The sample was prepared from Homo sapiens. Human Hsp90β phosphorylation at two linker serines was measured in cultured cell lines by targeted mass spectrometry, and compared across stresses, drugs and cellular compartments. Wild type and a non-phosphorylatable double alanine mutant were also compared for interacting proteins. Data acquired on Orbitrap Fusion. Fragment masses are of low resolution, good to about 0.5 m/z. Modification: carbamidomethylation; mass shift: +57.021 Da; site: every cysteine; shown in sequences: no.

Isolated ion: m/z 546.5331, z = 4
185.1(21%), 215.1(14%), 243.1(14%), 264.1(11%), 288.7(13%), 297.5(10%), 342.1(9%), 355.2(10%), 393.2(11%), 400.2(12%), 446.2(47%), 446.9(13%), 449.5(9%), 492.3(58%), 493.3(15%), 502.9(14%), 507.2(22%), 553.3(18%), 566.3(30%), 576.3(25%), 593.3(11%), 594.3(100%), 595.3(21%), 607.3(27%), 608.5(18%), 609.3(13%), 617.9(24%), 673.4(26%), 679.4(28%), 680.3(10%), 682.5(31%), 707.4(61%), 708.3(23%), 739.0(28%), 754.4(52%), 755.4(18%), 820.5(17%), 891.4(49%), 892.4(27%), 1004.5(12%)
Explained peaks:
185.1: y1+ +R[Label:13C(6)15N(4)]
355.2: y3+ +AV
492.3: y4+ +H
607.3: y5+ +D
754.4: y6+ +F
891.4: y7+ +H
446.2: y7++
1004.5: y8+ +L
502.9: y8++
553.3: y9++ +T
617.9: y10++ +E
682.5: y11++ +E
739.0: y12++ +L
264.1: b2+ +R[Label:13C(6)15N(4)]P
393.2: b3+ +E
507.2: b4+ +N
594.3: b5+ +S
707.4: b6+ +L
820.5: b7+ +L
576.3: b5-H2O+
566.3: a5+
679.4: a6+
673.4: y11-H2O++ or y17+++
493.3: y4+ M+1
595.3: b5+ M+1
708.3: b6+ M+1
755.4: y6+ M+1
892.4: y7+ M+1
Candidates, best first:
1. R[Label:13C(6)15N(4)]PENSLLEETLHFDHAVR[Label:13C(6)15N(4)]	99%
Modifications: a heavy SILAC label on R1 and a heavy SILAC label on R18
Formula: C82[13C]12H147N21[15N]8O30
Theoretical neutral mass: 2182.1034 Da
Error: -0.0 ppm
Protein match: U3 small nucleolar ribonucleoprotein protein MPP10 (MPHOSPH10, O00566)
Location: 395-412
Species: Homo sapiens
Neutral mass: 2182.103 Da